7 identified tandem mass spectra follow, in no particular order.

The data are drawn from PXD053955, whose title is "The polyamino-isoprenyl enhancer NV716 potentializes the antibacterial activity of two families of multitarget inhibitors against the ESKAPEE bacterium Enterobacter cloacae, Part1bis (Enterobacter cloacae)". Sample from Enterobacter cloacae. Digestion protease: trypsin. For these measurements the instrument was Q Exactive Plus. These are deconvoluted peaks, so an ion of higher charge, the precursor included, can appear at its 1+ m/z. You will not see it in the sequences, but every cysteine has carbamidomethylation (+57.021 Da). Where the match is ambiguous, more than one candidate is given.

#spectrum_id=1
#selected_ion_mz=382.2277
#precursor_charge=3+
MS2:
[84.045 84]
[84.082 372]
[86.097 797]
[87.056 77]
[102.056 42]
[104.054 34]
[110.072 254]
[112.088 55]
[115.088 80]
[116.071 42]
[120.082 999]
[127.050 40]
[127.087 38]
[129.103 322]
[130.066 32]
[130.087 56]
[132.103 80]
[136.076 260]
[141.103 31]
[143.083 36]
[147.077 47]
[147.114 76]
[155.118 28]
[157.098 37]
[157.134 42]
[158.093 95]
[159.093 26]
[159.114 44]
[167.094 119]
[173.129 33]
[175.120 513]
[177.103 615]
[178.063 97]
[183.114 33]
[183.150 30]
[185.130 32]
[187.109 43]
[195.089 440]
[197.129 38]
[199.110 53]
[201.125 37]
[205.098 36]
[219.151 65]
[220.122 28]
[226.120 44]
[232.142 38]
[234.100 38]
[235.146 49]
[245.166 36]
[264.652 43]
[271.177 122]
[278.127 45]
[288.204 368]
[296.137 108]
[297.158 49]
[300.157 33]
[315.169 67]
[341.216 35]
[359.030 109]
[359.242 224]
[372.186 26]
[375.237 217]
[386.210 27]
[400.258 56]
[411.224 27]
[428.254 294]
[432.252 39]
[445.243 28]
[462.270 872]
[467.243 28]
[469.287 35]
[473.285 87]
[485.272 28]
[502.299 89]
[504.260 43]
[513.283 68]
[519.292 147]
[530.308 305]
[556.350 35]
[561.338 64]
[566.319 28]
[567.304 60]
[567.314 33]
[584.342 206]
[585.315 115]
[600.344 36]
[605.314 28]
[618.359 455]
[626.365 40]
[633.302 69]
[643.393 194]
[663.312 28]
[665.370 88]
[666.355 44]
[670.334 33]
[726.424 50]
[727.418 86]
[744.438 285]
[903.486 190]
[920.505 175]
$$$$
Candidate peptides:
#1 KADIVGVSSLR: 0.99
Fragment ions: 84.082 -> imm(K-NH3), 86.097 -> imm(L/I), 112.088 -> imm(R-NH3), 158.093 -> y1-NH3, 175.120 -> y1, 183.114 -> b2-NH3, 271.177 -> y2-NH3, 288.204 -> y2, 297.158 -> b3-H2O, 300.157 -> internal ADI, 315.169 -> b3, 375.237 -> y3, 400.258 -> a4, 411.224 -> b4-NH3, 428.254 -> b4, 445.243 -> y4-NH3, 462.270 -> y4, 556.350 -> a6, 561.338 -> y5, 567.314 -> b6-NH3, 584.342 -> b6, 600.344 -> y6-H2O, 618.359 -> y6

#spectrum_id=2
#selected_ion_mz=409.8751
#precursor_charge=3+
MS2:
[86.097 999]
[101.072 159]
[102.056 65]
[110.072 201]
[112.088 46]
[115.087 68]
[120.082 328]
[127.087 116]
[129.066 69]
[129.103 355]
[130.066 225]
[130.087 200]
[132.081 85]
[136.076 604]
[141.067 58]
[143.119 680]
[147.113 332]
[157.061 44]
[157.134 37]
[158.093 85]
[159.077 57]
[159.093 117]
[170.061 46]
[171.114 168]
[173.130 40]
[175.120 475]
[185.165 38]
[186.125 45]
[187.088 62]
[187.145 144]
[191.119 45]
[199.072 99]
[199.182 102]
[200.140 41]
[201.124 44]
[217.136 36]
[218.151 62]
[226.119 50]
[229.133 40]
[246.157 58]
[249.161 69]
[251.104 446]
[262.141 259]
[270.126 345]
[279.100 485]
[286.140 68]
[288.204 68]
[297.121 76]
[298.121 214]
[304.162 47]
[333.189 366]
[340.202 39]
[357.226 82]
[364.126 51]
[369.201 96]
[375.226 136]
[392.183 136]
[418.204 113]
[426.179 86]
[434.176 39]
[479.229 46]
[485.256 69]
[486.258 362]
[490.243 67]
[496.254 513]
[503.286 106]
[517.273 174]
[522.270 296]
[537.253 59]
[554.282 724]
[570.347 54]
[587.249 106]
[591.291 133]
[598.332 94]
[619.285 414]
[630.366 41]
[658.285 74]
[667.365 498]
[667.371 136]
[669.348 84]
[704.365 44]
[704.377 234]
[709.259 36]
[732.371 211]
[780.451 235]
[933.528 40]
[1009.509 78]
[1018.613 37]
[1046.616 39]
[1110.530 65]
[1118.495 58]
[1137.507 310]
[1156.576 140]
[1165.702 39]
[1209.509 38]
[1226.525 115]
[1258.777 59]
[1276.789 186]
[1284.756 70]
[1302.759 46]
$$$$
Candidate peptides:
#1 AFRDELYSAR: 0.99
Fragment ions: 86.097 -> imm(L/I), 102.056 -> imm(E), 112.088 -> imm(R-NH3), 120.082 -> imm(F), 136.076 -> imm(Y), 158.093 -> y1-NH3, 175.120 -> y1, 191.119 -> a2, 229.133 -> y2-NH3, 246.157 -> y2, 333.189 -> y3, 418.204 -> y7-H2O 2+, 479.229 -> y4-NH3, 490.243 -> b4, 496.254 -> y4, 591.291 -> a5, 619.285 -> b5, 704.377 -> a6, 732.371 -> b6, 1009.509 -> y8, 1156.576 -> y9

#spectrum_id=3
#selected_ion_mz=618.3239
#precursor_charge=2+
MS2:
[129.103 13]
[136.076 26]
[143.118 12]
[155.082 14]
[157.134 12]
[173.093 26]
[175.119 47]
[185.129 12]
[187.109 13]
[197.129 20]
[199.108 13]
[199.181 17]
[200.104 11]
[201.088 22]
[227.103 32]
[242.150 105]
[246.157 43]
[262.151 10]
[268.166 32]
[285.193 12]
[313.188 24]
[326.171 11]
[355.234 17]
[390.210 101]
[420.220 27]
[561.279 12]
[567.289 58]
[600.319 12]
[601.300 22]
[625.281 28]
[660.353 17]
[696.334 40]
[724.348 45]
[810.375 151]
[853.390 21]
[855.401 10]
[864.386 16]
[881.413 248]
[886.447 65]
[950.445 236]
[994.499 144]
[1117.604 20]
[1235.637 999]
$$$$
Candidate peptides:
#1 GAILANEFSASR: 0.99
Fragment ions: 175.119 -> y1, 242.150 -> b3, 262.151 -> y2, 355.234 -> b4, 420.220 -> y4, 567.289 -> y5, 696.334 -> y6, 810.375 -> y7, 864.386 -> y8-NH3, 881.413 -> y8, 994.499 -> y9, 1235.637 -> precursor

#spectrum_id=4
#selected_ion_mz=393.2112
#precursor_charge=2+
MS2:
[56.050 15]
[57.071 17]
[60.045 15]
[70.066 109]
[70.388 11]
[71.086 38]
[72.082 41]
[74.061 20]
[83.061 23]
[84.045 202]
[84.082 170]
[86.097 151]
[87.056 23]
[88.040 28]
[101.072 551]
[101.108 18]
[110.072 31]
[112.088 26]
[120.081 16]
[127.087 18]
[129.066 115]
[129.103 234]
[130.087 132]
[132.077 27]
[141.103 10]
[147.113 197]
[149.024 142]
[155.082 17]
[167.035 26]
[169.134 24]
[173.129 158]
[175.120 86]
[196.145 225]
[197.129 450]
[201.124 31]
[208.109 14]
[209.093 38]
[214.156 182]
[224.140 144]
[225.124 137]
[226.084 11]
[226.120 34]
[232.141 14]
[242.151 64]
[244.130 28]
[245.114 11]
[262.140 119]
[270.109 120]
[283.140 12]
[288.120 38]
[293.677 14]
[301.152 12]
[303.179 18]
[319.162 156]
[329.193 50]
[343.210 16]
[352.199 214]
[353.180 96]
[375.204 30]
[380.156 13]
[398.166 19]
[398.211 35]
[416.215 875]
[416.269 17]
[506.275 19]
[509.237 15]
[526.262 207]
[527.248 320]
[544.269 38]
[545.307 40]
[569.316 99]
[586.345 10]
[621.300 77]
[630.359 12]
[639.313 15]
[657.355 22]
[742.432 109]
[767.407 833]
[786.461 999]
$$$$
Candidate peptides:
#1 QIQPGDK: 0.99
Fragment ions: 70.066 -> imm(P), 84.045 -> imm(Q-NH3), 84.082 -> imm(K-NH3), 86.097 -> imm(L/I), 88.040 -> imm(D), 101.072 -> a1, 101.108 -> imm(K), 127.087 -> internal PG-CO, 129.103 -> y1-H2O, 130.087 -> y1-NH3, 147.113 -> y1, 155.082 -> internal PG, 214.156 -> a2, 224.140 -> b2-H2O, 225.124 -> b2-NH3, 226.120 -> internal QP, 242.151 -> b2, 244.130 -> y2-H2O, 245.114 -> y2-NH3, 262.140 -> y2, 270.109 -> internal PGD, 283.140 -> internal QPG, 301.152 -> y3-H2O, 319.162 -> y3, 352.199 -> b3-H2O, 353.180 -> b3-NH3, 398.166 -> internal QPGD, 416.215 -> y4, 506.275 -> b5-H2O, 526.262 -> y5-H2O, 527.248 -> y5-NH3, 544.269 -> y5, 621.300 -> b6-H2O, 639.313 -> b6, 657.355 -> y6

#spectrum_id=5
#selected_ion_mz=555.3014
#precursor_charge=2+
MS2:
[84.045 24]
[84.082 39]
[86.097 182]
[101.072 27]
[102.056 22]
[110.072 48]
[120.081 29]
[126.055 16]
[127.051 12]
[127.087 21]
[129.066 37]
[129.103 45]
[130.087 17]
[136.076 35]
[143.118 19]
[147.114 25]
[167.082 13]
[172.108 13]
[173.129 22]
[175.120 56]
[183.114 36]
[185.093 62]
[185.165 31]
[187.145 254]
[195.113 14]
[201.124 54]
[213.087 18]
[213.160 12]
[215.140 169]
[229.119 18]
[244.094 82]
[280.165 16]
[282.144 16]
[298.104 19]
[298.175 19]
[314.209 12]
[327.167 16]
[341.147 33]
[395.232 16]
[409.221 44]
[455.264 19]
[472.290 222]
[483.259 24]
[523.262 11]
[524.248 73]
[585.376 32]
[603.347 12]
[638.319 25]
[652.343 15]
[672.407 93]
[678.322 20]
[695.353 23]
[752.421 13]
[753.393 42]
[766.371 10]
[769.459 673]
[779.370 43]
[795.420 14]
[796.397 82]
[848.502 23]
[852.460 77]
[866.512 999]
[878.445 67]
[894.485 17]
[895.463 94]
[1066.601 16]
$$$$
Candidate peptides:
#1 AGDPPSIPLSR: 0.99
Fragment ions: 86.097 -> imm(L/I), 101.072 -> a2, 129.066 -> b2, 167.082 -> internal PS-H2O, 173.129 -> internal SI-CO, 175.120 -> y1, 183.114 -> internal SI-H2O, 185.093 -> internal PS, 195.113 -> internal PP, 201.124 -> internal SI, 213.087 -> internal DP, 244.094 -> b3, 280.165 -> internal PSI-H2O, 282.144 -> internal PPS, 298.175 -> internal PSI, 341.147 -> b4, 395.232 -> internal PPSI, 455.264 -> y4-NH3, 472.290 -> y4, 585.376 -> y5, 638.319 -> b7, 672.407 -> y6, 769.459 -> y7, 848.502 -> y8-H2O, 866.512 -> y8

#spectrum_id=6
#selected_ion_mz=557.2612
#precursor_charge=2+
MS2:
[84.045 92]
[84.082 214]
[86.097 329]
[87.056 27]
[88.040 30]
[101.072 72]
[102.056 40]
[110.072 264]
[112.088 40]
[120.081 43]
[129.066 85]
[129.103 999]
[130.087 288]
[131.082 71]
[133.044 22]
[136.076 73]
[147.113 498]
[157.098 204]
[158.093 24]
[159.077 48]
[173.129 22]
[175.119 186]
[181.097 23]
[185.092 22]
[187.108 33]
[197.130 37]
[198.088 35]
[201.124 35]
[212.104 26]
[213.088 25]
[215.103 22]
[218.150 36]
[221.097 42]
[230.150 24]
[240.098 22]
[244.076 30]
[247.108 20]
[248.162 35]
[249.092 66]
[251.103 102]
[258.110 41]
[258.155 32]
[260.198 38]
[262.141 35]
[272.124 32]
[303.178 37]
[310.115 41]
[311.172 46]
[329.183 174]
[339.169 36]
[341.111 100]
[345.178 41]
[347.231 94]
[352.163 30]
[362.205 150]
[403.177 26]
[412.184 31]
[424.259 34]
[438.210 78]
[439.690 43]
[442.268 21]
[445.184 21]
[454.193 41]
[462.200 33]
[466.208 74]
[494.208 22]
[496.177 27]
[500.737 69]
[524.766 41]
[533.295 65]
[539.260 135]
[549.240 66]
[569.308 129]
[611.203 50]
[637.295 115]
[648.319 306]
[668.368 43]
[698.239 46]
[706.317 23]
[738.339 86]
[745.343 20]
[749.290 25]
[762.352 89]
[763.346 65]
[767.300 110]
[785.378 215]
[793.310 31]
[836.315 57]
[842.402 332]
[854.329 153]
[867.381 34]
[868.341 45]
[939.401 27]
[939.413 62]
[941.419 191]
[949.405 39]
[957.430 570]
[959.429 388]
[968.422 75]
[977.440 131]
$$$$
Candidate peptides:
#1 GVDGHDADSIK: 0.99
Fragment ions: 84.082 -> imm(K-NH3), 86.097 -> imm(L/I), 88.040 -> imm(D), 110.072 -> imm(H), 129.103 -> a2, 130.087 -> y1-NH3, 147.113 -> y1, 157.098 -> b2, 173.129 -> internal SI-CO, 187.108 -> internal VD-CO, 201.124 -> internal SI, 215.103 -> internal VD, 260.198 -> y2, 272.124 -> b3, 310.115 -> internal DGH, 347.231 -> y3, 438.210 -> a5, 466.208 -> b5, 533.295 -> y5, 648.319 -> y6, 749.290 -> b8-H2O, 767.300 -> b8, 785.378 -> y7, 836.315 -> b9-H2O, 842.402 -> y8, 854.329 -> b9, 939.413 -> y9-H2O, 949.405 -> b10-H2O, 957.430 -> y9

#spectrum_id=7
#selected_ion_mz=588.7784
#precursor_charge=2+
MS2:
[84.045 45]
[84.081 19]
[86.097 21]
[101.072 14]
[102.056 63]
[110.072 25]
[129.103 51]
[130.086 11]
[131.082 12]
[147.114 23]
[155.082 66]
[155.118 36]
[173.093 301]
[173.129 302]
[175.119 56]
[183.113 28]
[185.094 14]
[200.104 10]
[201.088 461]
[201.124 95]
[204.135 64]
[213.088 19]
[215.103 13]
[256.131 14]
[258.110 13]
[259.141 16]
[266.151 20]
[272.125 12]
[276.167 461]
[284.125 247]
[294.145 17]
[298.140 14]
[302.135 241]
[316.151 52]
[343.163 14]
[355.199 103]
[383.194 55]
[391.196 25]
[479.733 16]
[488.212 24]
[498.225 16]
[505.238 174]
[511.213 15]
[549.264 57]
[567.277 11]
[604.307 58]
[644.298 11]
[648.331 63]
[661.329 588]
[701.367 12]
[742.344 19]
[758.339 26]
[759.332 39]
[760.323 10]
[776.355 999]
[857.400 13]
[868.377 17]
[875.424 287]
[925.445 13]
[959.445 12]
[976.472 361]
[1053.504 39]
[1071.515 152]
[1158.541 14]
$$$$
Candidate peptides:
#1 AETVDGVNDTR: 0.99
Fragment ions: 84.045 -> imm(E-H2O), 102.056 -> imm(E), 173.093 -> a2, 173.129 -> internal TV-CO, 175.119 -> y1, 183.113 -> internal TV-H2O, 201.088 -> b2, 201.124 -> internal TV, 215.103 -> internal VD, 259.141 -> y2-NH3, 272.125 -> internal VDG, 276.167 -> y2, 284.125 -> b3-H2O, 294.145 -> y5-NH3 2+, 298.140 -> internal TVD-H2O, 302.135 -> b3, 316.151 -> internal TVD, 383.194 -> b4-H2O, 391.196 -> y3, 479.733 -> y9-H2O 2+, 488.212 -> y4-NH3, 498.225 -> b5-H2O, 505.238 -> y4, 604.307 -> y5, 644.298 -> y6-NH3, 661.329 -> y6, 758.339 -> y7-H2O, 759.332 -> y7-NH3, 776.355 -> y7, 875.424 -> y8, 959.445 -> y9-NH3, 976.472 -> y9